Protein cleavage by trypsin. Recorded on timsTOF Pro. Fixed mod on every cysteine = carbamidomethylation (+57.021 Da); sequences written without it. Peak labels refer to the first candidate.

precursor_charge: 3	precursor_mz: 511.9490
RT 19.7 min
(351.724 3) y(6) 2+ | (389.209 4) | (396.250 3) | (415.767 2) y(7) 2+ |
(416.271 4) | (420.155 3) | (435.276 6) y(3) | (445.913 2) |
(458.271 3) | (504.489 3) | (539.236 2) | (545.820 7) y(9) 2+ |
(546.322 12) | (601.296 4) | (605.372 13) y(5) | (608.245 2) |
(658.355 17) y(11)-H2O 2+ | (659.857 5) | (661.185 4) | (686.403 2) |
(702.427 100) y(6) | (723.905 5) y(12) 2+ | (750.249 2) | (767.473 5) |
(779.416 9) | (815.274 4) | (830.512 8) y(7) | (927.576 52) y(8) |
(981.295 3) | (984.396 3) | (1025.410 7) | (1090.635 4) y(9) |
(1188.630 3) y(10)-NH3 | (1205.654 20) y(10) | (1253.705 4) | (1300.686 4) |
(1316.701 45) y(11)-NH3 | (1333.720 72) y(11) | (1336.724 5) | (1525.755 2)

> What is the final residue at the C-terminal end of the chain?
Arginine, R.

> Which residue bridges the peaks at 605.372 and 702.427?
Subtraction gives 97.055, which matches the residue mass of proline (P) (97.053).

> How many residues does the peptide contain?
Residues: 13.

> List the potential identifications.
SIQDYPKPGILFR
Certainty: high, 99%

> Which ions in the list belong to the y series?
y3, y5, y6, y7, y8, y9, y10, y11 and y12.

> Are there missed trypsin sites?
None present.